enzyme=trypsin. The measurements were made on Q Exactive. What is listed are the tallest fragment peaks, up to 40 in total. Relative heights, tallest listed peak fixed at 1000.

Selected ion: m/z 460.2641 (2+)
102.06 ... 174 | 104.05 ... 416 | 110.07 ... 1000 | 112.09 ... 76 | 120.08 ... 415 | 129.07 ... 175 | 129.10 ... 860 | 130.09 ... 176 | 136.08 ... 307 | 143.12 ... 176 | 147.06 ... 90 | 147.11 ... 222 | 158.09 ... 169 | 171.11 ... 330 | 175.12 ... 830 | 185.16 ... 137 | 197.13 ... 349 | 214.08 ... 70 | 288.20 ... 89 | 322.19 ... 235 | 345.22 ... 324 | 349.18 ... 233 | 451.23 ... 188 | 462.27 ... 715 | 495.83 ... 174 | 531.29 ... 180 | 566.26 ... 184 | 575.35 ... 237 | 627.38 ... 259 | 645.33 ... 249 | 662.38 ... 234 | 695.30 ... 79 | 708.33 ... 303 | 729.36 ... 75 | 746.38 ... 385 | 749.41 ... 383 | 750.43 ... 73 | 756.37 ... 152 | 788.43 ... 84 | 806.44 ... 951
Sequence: LGSSILSSR [99%]
PTMs: none | Calculated monoisotopic mass: 918.5134 Da | Mass error: +0.2 ppm | Share of listed intensity explained: 38% | Bonds covered: 7 of 8 | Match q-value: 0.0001 | Precursor neutral mass: 918.514 Da | Residues whose order the peaks leave open: none
Assignments: 112.09 is immonium R-NH3 | 143.12 is a2 | 158.09 is y1-NH3 | 171.11 is b2 | 175.12 is y1 | 349.18 is y3 | 462.27 is y4 | 575.35 is y5 | 662.38 is y6 | 749.41 is y7 | 788.43 is y8-H2O | 806.44 is y8